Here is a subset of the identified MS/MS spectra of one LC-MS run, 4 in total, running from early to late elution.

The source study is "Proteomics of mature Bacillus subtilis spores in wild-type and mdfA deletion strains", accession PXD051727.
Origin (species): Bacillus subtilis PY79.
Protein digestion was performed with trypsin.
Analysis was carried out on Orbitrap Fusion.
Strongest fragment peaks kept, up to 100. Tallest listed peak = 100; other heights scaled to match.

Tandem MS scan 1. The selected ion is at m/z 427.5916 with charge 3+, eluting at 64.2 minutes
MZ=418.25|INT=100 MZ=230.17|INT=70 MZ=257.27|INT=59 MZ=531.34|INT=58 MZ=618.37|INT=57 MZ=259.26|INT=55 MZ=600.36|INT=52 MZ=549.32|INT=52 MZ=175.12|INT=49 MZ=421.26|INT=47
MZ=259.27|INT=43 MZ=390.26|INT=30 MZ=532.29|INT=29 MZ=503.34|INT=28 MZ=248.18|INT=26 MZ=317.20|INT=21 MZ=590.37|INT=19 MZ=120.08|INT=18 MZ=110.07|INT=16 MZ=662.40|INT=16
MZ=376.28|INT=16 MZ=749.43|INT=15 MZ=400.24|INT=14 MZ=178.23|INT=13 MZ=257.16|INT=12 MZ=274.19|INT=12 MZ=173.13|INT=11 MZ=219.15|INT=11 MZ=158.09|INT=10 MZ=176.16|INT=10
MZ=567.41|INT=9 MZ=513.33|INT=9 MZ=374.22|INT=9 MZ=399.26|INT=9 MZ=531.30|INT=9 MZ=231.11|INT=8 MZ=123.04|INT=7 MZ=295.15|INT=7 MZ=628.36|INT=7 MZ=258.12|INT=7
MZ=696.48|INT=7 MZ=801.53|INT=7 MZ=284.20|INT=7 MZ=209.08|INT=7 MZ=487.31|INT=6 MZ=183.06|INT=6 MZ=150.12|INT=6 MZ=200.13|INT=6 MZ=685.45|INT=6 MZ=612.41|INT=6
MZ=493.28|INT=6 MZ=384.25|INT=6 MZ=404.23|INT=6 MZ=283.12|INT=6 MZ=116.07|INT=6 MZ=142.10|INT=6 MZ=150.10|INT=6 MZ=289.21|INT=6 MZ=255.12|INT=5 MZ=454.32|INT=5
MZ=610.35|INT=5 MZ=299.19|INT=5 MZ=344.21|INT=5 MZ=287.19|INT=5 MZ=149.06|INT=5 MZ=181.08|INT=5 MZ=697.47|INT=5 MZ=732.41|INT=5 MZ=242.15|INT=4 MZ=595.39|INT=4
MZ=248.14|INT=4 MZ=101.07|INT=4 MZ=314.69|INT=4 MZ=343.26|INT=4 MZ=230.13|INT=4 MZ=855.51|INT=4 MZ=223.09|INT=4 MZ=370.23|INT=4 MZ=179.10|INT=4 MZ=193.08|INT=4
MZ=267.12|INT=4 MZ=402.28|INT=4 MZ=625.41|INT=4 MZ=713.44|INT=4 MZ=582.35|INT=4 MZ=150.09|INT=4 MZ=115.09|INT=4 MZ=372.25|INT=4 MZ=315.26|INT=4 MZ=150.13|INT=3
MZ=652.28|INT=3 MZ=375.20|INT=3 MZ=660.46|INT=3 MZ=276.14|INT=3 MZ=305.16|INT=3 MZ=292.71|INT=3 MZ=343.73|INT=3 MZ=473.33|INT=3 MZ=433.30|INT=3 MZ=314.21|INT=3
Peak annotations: 101.07 (imm. Q), 120.08 (imm. F), 158.09 (y1-NH3), 175.12 (y1), 230.17 (intact tag), 242.15 (int LQ), 248.14 (int QF-CO), 257.16 (y2-NH3), 274.19 (y2), 276.14 (int QF), 289.21 (a1), 314.21 (int LSL), 317.20 (b1), 375.20 (int QFV), 390.26 (a2), 400.24 (b2-H2O), 404.23 (y3-NH3), 418.25 (b2), 421.26 (y3), 503.34 (a3), 531.30 (y4-H2O), 531.34 (b3), 532.29 (y4-NH3), 549.32 (y4), 590.37 (a4), 600.36 (b4-H2O), 618.37 (b4), 662.40 (y5), 713.44 (b5-H2O), 732.41 (y6-NH3), 749.43 (y6)
Proposed peptide: [TMT6plex]-STLSLQFVR via the M+1 peak
Confidence: secure
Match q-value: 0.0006; Residues the ladder does not order: none

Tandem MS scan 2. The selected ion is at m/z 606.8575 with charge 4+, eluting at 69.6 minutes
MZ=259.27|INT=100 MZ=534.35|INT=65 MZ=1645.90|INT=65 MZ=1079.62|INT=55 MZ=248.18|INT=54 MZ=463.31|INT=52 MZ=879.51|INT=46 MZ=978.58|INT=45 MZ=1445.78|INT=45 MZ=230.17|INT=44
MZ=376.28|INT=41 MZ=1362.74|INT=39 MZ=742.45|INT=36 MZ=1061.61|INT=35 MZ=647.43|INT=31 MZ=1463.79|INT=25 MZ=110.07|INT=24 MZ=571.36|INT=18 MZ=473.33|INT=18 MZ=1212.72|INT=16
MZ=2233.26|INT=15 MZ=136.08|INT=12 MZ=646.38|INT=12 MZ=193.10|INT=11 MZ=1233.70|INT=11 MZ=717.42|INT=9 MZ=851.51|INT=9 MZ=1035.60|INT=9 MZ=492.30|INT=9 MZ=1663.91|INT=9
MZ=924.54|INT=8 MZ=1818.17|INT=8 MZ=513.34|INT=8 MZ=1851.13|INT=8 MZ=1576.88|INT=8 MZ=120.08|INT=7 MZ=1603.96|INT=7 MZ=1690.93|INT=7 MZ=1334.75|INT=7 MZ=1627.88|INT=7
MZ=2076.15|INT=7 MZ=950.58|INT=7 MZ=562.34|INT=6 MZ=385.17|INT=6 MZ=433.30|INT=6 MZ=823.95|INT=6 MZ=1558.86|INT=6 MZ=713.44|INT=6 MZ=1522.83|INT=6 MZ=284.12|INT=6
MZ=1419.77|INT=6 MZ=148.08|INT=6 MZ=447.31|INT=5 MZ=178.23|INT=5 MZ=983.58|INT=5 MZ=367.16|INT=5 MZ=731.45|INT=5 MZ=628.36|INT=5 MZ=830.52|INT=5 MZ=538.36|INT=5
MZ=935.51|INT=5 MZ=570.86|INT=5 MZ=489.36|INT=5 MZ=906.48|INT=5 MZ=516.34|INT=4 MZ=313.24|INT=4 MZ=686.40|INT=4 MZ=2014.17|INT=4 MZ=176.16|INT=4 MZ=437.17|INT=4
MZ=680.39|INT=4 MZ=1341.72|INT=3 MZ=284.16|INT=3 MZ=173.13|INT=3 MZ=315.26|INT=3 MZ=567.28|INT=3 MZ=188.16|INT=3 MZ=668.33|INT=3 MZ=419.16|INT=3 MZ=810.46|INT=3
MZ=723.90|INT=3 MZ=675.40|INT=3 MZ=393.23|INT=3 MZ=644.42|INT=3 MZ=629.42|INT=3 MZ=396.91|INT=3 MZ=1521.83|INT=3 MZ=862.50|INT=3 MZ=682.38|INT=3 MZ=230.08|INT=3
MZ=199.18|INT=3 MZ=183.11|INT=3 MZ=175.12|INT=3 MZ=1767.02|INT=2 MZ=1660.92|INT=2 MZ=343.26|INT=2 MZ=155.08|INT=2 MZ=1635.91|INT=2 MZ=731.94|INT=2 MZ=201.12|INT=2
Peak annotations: 110.07 (imm. H), 136.08 (imm. Y), 155.08 (int PG), 173.13 (int VT-CO), 183.11 (int VT-H2O), 201.12 (int VT), 230.17 (intact tag), 284.12 (int PGE), 376.28 (y1), 385.17 (int TPGE), 393.23 (b1), 463.31 (y2), 492.30 (b2), 516.34 (y3-H2O), 534.35 (y3), 629.42 (y4-H2O), 647.43 (y4), 742.45 (b4), 830.52 (y6-NH3), 851.51 (a5), 879.51 (b5), 950.58 (a6), 978.58 (b6), 1061.61 (b7-H2O), 1079.62 (b7), 1233.70 (b9), 1334.75 (a10), 1362.74 (b10), 1445.78 (b11-H2O), 1463.79 (b11), 1558.86 (b12-H2O), 1576.88 (b12), 1635.91 (a13), 1645.90 (b13-H2O), 1663.91 (b13), 2014.17 (y17-NH3)
Proposed peptide: [TMT6plex]-YVIHHVTPGETLSIIASK[TMT6plex] via the M+1 peak
Confidence: secure
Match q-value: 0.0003; Residues the ladder does not order: I3-H4, P8-G9

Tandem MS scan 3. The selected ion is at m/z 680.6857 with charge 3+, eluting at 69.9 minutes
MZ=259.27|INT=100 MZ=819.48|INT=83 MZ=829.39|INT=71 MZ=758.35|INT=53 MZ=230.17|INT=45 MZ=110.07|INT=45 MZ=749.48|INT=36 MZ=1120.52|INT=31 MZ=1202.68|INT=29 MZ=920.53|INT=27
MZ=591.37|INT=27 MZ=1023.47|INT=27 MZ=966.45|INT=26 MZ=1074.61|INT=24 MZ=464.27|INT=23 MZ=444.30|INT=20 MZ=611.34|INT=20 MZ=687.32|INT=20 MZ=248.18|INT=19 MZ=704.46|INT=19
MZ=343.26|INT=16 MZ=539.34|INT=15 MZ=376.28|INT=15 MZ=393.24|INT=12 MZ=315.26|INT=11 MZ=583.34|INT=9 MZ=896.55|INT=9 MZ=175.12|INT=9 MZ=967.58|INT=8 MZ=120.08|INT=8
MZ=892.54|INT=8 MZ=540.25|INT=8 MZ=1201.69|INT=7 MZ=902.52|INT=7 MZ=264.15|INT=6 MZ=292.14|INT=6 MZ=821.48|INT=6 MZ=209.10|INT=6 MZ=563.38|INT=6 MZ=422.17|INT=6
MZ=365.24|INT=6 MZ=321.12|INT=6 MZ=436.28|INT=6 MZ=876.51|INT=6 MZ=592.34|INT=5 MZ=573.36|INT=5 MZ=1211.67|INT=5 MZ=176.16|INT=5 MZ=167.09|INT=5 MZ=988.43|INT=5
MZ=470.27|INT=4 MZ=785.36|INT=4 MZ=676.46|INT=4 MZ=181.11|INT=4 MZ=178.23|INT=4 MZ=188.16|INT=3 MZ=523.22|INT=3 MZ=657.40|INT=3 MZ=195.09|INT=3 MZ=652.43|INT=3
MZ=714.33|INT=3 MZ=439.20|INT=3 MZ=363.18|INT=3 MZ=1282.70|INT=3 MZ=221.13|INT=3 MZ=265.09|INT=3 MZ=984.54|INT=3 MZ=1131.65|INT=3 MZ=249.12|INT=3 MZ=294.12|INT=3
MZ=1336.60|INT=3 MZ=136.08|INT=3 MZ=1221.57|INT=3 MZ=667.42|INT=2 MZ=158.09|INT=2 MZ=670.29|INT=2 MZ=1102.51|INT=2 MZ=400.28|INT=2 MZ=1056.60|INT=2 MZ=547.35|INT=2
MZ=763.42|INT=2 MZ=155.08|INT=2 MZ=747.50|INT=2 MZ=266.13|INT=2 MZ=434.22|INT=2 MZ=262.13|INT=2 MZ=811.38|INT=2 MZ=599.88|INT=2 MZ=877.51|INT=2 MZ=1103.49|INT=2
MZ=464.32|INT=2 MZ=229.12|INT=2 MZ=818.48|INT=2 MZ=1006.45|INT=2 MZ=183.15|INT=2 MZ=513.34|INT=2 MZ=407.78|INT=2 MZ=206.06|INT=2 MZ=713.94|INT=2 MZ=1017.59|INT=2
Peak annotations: 110.07 (imm. H), 120.08 (imm. F), 155.08 (int PG), 158.09 (y1-NH3), 167.09 (int GH-CO), 175.12 (y1), 181.11 (int HA-CO), 195.09 (int GH), 209.10 (int HA), 221.13 (int TF-CO), 229.12 (int LD), 230.17 (intact tag), 249.12 (int TF), 265.09 (int TM[Dioxidation]), 266.13 (int GHA), 292.14 (int PGH), 315.26 (a1), 321.12 (y2-NH3), 343.26 (b1), 363.18 (int PGHA), 422.17 (y3-NH3), 434.22 (int PGHAA), 439.20 (y3), 444.30 (b2), 523.22 (y4-NH3), 540.25 (y4), 563.38 (a3), 573.36 (b3-H2O), 591.37 (b3), 670.29 (y5-NH3), 676.46 (a4), 687.32 (y5), 704.46 (b4), 758.35 (y6), 811.38 (y7-H2O), 819.48 (b5), 829.39 (y7), 892.54 (a6), 902.52 (b6-H2O), 920.53 (b6), 966.45 (y8), 1006.45 (y9-NH3), 1017.59 (b7), 1023.47 (y9), 1056.60 (b8-H2O), 1074.61 (b8), 1102.51 (y10-H2O), 1103.49 (y10-NH3), 1120.52 (y10), 1211.67 (b9), 1221.57 (y11), 1282.70 (b10), 1336.60 (y12)
Proposed peptide: [TMT6plex]-ITFLDTPGHAAFTTM[Dioxidation]R
Confidence: probable
Precursor error: +0.2 ppm; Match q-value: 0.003; Residues the ladder does not order: T14-M15

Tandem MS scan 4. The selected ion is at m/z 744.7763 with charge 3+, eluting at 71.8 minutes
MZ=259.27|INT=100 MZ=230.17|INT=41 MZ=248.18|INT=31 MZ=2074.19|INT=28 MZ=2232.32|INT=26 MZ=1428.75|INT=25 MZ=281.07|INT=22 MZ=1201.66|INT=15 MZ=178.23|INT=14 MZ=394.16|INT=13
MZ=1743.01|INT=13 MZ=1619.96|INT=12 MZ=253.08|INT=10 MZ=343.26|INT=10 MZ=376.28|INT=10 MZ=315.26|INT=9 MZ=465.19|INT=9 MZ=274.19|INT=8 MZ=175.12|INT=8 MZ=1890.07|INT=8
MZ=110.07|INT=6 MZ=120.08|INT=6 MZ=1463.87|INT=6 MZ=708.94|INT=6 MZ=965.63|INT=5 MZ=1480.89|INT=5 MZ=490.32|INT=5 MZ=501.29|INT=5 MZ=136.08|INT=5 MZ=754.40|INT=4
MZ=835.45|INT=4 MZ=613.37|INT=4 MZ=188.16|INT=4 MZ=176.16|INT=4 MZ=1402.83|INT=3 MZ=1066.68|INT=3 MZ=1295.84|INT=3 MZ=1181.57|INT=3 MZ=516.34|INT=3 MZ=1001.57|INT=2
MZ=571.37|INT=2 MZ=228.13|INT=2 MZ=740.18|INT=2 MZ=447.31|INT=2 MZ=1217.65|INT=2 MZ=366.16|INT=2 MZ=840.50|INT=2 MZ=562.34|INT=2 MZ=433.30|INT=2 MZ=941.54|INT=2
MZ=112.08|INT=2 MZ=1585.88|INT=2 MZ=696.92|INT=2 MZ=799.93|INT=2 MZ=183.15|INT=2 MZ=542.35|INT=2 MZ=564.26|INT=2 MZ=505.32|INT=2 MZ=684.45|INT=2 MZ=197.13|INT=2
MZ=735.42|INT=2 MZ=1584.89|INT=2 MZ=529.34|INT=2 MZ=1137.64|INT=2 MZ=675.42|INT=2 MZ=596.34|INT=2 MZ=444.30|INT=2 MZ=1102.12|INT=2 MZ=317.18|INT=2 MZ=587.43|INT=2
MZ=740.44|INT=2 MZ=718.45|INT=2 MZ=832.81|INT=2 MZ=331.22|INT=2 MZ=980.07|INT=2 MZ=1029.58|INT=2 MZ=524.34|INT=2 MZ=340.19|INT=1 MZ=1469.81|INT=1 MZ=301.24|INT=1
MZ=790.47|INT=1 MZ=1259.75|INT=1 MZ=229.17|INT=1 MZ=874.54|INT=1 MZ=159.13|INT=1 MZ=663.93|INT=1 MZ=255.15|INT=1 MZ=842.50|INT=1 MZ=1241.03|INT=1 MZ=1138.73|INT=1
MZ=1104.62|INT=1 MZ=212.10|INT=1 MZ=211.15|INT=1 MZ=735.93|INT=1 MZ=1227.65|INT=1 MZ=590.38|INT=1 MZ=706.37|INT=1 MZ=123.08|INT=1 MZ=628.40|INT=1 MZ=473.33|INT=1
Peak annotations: 110.07 (imm. H), 120.08 (imm. F), 230.17 (intact tag), 376.28 (y1), 505.32 (y2), 562.34 (y3), 587.43 (b1), 590.38 (b6^2+), 675.42 (y4), 965.63 (b4), 1066.68 (b5)
Proposed peptide: [TMT6plex]-K[TMT6plex]HLQTLFETLGEK[TMT6plex] via the M+1 peak
Confidence: probable
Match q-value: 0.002; Residues the ladder does not order: H2-Q4, F7-T9